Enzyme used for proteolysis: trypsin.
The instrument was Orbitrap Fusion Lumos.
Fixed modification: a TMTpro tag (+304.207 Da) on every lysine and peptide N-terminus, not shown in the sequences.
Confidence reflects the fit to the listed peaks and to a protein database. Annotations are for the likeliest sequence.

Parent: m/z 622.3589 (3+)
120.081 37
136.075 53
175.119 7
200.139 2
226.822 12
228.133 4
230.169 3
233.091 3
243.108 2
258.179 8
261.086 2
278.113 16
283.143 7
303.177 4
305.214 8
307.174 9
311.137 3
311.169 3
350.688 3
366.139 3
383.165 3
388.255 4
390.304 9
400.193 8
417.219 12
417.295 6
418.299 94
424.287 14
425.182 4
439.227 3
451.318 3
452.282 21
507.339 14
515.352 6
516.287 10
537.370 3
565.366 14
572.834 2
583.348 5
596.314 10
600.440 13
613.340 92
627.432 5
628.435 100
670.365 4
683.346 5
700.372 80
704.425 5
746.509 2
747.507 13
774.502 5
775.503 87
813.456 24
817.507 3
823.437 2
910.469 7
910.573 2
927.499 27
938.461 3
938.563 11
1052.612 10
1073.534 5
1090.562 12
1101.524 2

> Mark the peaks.
628.435 (b3), 418.299 (b1), 613.340 (y5), 775.503 (b4), 700.372 (y6), 136.075 (Imm-Y), 120.081 (Imm-F), 927.499 (y8), 813.456 (y7), 278.113 (int. YN), 600.440 (a3), 747.507 (a4), 417.219 (y3), 1090.562 (y9), 938.563 (b5), 516.287 (y4), 1052.612 (b6), 596.314 (y5-NH3), 307.174 (y5^2), 390.304 (a1), 400.193 (y3-NH3), 305.214 (whole tag), 283.143 (int. FY-CO), 175.119 (y1), 910.469 (y8-NH3), 515.352 (b2), 1073.534 (y9-NH3), 683.346 (y6-NH3), 425.182 (int. FYN), 303.177 (y2), 228.133 (int. NL), 311.137 (int. FY), 311.169 (int. PVN), 439.227 (int. PVNQ), 350.688 (y6^2), 243.108 (int. NQ), 910.573 (a5), 200.139 (int. NL-CO)

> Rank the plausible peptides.
LPLFYNLSPVNQR
Reliability: confident, 99%

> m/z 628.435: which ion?
m/z 628.435 corresponds to b3, i.e. the first 3 residues (LPL), charge 1+.

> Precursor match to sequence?
The computed m/z is 622.3583; the error is therefore +0.9 ppm.

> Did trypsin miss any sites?
No site was missed.

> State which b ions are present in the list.
b1, b2, b3, b4, b5 and b6.